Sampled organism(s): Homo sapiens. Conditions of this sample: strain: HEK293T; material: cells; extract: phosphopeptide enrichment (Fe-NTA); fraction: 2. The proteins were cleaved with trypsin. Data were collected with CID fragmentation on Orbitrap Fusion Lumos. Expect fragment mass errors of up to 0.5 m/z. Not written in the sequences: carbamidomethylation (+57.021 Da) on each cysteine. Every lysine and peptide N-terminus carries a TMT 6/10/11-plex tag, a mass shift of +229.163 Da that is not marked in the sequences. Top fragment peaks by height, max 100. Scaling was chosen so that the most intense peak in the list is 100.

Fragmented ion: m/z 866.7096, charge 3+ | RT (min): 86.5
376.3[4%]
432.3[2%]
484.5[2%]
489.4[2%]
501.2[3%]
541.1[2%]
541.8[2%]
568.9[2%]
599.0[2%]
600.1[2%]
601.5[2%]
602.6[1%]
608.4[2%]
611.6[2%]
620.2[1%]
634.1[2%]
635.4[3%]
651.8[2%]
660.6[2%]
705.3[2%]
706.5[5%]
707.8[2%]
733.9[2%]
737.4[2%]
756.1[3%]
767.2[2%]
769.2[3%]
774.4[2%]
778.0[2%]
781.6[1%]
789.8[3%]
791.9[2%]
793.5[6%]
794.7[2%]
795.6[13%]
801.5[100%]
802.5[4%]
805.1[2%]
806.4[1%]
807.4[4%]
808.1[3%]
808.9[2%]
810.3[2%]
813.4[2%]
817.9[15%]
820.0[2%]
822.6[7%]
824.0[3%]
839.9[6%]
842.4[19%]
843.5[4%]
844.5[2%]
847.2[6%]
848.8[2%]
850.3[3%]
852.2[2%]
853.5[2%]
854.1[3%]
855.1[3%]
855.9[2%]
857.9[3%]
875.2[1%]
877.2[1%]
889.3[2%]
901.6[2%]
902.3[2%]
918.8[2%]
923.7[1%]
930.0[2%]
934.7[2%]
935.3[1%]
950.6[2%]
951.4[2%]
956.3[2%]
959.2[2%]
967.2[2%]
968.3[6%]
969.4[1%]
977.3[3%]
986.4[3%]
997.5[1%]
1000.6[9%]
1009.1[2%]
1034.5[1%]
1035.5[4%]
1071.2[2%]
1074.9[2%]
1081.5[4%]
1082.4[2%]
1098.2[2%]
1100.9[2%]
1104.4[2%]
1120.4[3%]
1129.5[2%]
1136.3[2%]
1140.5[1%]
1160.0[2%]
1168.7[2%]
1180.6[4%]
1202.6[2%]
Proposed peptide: ESYTEEIVSEAES[+79.9663]HVS[+79.9663]GISR
Probability correct: 40%
Could also be: ESYTEEIVS[+79.9663]EAESHVS[+79.9663]GISR, 25%; ESYTEEIVSEAES[+79.9663]HVSGIS[+79.9663]R, 15%; ESYTEEIVS[+79.9663]EAESHVSGIS[+79.9663]R, 15%
The site of the modification is ambiguous.
Protein: Deoxynucleotidyltransferase terminal-interacting protein 2 (DNTTIP2, Q5QJE6)
Taxon: Homo sapiens
Labelled peaks (top candidate):
- b6, 968.3
- b7, 1081.5
- b8, 1180.6
- b15++, 1000.6
- y5-H3PO4, 501.2
- y10-H3PO4, 1104.4
- b6 M+1, 969.4
- b7 M+1, 1082.4